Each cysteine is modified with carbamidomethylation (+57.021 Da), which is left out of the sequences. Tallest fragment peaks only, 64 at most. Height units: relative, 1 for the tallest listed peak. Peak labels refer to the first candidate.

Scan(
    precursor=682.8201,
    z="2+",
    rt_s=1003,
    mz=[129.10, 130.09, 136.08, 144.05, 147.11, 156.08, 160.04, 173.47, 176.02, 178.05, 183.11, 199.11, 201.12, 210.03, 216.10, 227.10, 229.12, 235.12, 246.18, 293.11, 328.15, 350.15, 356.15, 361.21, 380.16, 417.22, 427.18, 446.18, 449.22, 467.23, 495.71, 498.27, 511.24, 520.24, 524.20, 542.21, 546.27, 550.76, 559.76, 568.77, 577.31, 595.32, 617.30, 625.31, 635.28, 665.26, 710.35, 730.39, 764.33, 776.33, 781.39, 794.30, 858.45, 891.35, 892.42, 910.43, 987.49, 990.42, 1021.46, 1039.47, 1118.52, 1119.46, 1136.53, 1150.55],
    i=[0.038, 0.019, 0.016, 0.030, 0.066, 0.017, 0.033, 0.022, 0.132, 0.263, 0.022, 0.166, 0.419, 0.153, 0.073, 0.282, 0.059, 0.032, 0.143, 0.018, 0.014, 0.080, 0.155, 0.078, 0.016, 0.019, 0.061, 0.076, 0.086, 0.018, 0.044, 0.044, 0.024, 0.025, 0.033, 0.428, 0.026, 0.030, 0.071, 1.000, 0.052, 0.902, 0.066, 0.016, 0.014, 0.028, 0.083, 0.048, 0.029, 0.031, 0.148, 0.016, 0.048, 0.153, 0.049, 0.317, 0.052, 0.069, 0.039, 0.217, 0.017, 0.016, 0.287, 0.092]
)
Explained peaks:
y1 +K: 147.11
y2 +V: 246.18
y3 +D: 361.21
y4 +H: 498.27
y5 +P: 595.32
y6 +D: 710.35
y7 +A: 781.39
y8 +E: 910.43
y9 +E: 1039.47
y9(2+): 520.24
y10 +P: 1136.53
y10(2+): 568.77
y11(2+) +L: 625.31
b2 +DL: 229.12
b10: 1119.46
y1-H2O: 129.10
y1-NH3: 130.09
y5-H2O: 577.31
y8-H2O: 892.42
y9-H2O: 1021.46
y9-H2O(2+): 511.24
y10-H2O: 1118.52
y10-H2O(2+): 559.76
a2: 201.12
internal PE-CO: 199.11
internal PE: 227.10
internal PH: 235.12
internal DPH: 350.15
internal PEE: 356.15
internal PEEA: 427.18
internal PHDV: 449.22
internal PEEAD: 542.21
Best match: DLPEEADPHDVK
Estimated confidence: 99%
Other possibilities: none close
Mass error: +0.1 ppm
Intensity explained: 76%
Backbone bonds with an ion: 11 of 11
From protein: Putative tetracenomycin polyketide synthesis 8-O-methyltransferase (tcmO, Q1Q4M5)
Protein positions: 127-138
Neutral mass: 1363.626 Da

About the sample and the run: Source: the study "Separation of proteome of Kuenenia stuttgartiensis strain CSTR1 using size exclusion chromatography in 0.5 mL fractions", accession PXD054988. The sample was obtained from Candidatus Kuenenia stuttgartensis. Recorded for this sample: run type: fraction series; strain: CSTR1; material: cell extract; extract: size exclusion fraction F17 (0.5 mL); fraction: F17. Protease used: trypsin. Tandem mass spectra were obtained on Orbitrap Fusion by means of HCD fragmentation.